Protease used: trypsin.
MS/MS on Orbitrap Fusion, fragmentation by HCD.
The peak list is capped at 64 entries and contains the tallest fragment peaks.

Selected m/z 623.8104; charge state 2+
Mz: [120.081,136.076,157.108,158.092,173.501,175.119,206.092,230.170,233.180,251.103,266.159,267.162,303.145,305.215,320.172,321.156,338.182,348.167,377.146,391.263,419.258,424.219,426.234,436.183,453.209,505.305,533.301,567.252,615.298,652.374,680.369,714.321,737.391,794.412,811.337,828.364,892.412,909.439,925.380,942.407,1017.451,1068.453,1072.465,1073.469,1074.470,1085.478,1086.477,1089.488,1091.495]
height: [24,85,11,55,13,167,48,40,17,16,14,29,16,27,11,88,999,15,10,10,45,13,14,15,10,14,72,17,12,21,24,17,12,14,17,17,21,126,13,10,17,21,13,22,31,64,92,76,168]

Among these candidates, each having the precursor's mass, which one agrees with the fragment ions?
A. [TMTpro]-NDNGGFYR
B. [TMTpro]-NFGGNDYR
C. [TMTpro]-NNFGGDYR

Chosen: C ([TMTpro]-NNFGGDYR).

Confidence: 0.99
Interpreted peaks: 120.081 Imm-F, 136.076 Imm-Y, 157.108 y1-H2O, 158.092 y1-NH3, 175.119 y1, 305.215 tag ion, 320.172 y2-H2O, 321.156 y2-NH3, 338.182 y2, 377.146 internal FGGD, 391.263 a1, 419.258 b1, 436.183 y3-NH3, 453.209 y3, 505.305 a2, 533.301 b2, 567.252 y5, 615.298 parent-NH3++, 652.374 a3, 680.369 b3, 714.321 y6, 737.391 b4, 794.412 b5, 811.337 y7-NH3, 828.364 y7, 892.412 b6-NH3, 909.439 b6